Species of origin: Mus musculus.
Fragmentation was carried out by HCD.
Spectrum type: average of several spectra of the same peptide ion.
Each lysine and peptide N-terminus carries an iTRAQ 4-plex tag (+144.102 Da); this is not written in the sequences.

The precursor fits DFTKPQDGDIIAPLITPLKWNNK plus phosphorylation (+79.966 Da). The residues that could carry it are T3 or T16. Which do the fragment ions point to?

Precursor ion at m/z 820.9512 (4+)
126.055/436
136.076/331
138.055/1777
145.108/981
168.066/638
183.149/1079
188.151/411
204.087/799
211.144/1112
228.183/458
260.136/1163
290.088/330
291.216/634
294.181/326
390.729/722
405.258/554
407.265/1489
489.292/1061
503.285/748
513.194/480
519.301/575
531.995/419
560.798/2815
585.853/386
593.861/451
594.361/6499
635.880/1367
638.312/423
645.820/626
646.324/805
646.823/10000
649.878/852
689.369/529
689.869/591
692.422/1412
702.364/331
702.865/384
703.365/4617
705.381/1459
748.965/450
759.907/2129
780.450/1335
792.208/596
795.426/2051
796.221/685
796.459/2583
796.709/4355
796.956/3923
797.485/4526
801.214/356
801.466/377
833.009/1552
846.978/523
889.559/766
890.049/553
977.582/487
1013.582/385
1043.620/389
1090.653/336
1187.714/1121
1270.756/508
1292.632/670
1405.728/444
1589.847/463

Ion(s) b7^2+ at 560.798, b9^2+ at 646.823 and b10^2+ at 703.365: match for T16, no match for T3. The modification resides on T16; written in full, DFTKPQDGDIIAPLIT[Phospho]PLKWNNK.

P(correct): 99%
Explained peaks: 145.108 = intact tag | 183.149 = int PL-28 | 211.144 = int PL | 260.136 = b1 | 291.216 = y1 | 390.729 = b4^2+ | 405.258 = y2 | 489.292 = y5^2+ | 503.285 = b6^2+ | 513.194 = int PQDGD | 519.301 = y3 | 560.798 = b7^2+ | 585.853 = y7-17^2+ | 594.361 = y7^2+ | 635.880 = y8-98^2+ | 638.312 = b9-17^2+ | 646.823 = b9^2+ | 692.422 = y9-98^2+ | 703.365 = b10^2+ | 705.381 = y4 | 748.965 = y10-98^2+ | 759.907 = b11^2+ | 780.450 = b4 | 795.426 = b12^2+ | 796.459 = precursor-98^4+ | 796.709 = precursor-98^4+ isotope | 796.956 = precursor-98^4+ 2nd isotope | 797.485 = y11-98^2+ | 833.009 = y12-98^2+ | 889.559 = y13-98^2+ | 890.049 = y13-98^2+ isotope | 977.582 = y5 | 1090.653 = y6 | 1187.714 = y7 | 1270.756 = y8-98 | 1292.632 = b9 | 1405.728 = b10 | 1589.847 = b12